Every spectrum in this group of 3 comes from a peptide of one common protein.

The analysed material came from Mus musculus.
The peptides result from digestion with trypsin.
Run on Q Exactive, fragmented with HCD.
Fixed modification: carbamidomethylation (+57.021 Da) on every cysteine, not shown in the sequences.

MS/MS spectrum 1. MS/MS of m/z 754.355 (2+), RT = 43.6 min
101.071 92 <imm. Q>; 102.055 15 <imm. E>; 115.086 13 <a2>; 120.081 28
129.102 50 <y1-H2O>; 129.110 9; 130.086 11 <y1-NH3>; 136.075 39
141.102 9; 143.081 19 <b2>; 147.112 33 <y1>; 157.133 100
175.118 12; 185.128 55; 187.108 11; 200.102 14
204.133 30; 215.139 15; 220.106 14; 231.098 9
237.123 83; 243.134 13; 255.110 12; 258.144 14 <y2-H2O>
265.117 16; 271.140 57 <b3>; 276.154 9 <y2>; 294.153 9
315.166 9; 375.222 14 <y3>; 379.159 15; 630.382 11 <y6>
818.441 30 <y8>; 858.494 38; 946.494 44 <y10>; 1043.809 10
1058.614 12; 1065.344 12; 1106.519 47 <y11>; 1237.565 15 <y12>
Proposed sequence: AAQMCGAGMAAIVEK (prob. 0.99)

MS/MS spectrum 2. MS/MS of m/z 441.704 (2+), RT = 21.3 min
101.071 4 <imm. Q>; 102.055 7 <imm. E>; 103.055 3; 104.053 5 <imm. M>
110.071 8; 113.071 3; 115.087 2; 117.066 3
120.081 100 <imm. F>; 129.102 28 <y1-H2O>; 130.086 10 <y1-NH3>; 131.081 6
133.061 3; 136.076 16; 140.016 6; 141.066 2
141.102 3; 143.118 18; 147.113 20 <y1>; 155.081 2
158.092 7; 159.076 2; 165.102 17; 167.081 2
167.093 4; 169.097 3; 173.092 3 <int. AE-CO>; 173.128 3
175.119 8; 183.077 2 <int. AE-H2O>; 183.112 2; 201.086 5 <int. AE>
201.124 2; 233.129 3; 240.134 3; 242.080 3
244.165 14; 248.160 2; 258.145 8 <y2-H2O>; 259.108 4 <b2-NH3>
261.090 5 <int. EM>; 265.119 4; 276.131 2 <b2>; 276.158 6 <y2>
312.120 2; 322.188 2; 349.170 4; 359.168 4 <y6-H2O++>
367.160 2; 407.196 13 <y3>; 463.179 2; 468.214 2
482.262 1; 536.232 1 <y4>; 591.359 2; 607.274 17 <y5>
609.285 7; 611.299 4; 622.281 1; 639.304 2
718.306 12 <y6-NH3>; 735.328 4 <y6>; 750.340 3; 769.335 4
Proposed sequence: FQAEMEK (prob. 0.99)

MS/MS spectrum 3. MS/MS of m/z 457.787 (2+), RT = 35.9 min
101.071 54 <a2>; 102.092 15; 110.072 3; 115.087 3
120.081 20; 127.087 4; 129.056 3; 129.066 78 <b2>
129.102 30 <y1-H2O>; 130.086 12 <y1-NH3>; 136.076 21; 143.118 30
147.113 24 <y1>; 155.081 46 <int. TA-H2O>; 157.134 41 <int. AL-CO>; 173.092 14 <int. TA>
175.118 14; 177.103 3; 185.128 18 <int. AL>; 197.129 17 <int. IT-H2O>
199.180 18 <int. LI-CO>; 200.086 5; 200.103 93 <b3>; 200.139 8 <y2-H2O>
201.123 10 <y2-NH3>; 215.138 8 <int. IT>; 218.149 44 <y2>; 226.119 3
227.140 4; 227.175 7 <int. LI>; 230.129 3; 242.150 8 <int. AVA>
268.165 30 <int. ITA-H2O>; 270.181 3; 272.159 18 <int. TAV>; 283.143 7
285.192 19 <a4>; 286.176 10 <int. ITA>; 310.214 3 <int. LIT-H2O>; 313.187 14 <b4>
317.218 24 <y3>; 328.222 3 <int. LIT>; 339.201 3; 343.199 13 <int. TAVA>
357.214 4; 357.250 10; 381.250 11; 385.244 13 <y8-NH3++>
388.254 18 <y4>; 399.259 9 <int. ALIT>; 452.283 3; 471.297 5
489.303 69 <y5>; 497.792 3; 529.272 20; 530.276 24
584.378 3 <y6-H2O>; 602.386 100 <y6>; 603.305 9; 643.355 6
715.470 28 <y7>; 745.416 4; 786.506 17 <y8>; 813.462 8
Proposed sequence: GAALITAVAK (prob. 0.99)

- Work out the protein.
  Hexokinase HKDC1 (Hkdc1, Q91W97).

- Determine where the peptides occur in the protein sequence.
  FQAEMEK (43-49), AAQMCGAGMAAIVEK (827-841), GAALITAVAK (897-906).

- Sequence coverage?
  Residue count: 32 covered of 915 total (3%).